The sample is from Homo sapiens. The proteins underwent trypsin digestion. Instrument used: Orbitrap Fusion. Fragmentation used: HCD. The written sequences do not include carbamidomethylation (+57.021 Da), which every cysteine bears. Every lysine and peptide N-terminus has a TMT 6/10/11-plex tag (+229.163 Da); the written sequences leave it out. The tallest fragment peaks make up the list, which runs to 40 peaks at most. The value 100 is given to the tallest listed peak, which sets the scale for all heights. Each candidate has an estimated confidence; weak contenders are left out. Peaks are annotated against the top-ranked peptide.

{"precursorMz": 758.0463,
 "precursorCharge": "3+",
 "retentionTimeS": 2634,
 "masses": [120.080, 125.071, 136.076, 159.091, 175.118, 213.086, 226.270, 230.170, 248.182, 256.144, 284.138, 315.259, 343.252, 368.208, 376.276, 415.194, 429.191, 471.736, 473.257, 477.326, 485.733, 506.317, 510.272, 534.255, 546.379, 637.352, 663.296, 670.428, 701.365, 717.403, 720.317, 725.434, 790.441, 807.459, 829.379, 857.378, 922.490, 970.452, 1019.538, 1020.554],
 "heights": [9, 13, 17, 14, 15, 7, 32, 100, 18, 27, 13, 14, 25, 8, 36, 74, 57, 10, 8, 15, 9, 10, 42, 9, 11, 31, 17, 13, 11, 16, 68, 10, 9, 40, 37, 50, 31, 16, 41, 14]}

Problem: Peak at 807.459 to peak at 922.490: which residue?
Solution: The gap comes to 115.031. The residue that fits is asparagine (N) with deamidation, residue mass 115.027.

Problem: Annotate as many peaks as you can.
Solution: 376.276 y1 | 477.326 y2 | 637.352 y3 | 807.459 y5 | 922.490 y6 | 1019.538 y7 | 510.272 y7(2+) | 534.255 b3 | 663.296 b4 | 720.317 b5 | 857.378 b6 | 429.191 b6(2+) | 970.452 b7 | 485.733 b7(2+) | 829.379 a6 | 213.086 internal PN[Deamidated] | 256.144 internal PW-28 | 284.138 internal PW | 159.091 W immonium | 230.170 intact tag

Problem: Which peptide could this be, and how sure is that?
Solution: SGCEGHLPWPN[Deamidated]GICTK
Certainty: 99%

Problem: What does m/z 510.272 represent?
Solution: The ion at m/z 510.272 is y7(2+), corresponding to the last 7 residues (PNGICTK), charge 2+.

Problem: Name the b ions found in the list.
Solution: b3, b4, b5, b6 and b7.